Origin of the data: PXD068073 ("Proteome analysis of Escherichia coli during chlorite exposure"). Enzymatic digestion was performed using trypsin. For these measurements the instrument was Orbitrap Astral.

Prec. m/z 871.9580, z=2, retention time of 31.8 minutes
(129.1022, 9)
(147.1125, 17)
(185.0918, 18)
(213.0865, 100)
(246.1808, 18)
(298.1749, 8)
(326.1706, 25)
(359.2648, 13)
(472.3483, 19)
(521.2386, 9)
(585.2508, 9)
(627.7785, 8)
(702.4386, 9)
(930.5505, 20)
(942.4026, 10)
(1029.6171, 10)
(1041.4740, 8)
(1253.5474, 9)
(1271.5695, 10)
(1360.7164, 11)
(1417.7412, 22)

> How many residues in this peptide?
A total of 16 residues.

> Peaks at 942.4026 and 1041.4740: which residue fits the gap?
The gap amounts to 99.0714; the matching residue is valine (V) at residue mass 99.0684.

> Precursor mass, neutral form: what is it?
Neutral mass: 1741.901 Da; formula: (m/z − 1.00728) × 2.

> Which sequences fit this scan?
PDIGSDEVEVTEILVK (confidence 0.99)

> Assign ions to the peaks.
y1: 147.1125
y2: 246.1808
y3: 359.2648
y4: 472.3483
y6: 702.4386
y8: 930.5505
y9: 1029.6171
y12: 1360.7164
y13: 1417.7412
b2: 213.0865
b3: 326.1706
b6: 585.2508
b9: 942.4026
b10: 1041.4740
b12: 1271.5695
y1-H2O: 129.1022
b12-H2O: 1253.5474
a2: 185.0918
a3: 298.1749

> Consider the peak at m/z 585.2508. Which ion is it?
m/z 585.2508: b6, the first 6 residues (PDIGSD), charge 1+.

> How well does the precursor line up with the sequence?
The error is +1.7 ppm, given a calculated m/z of 871.9566.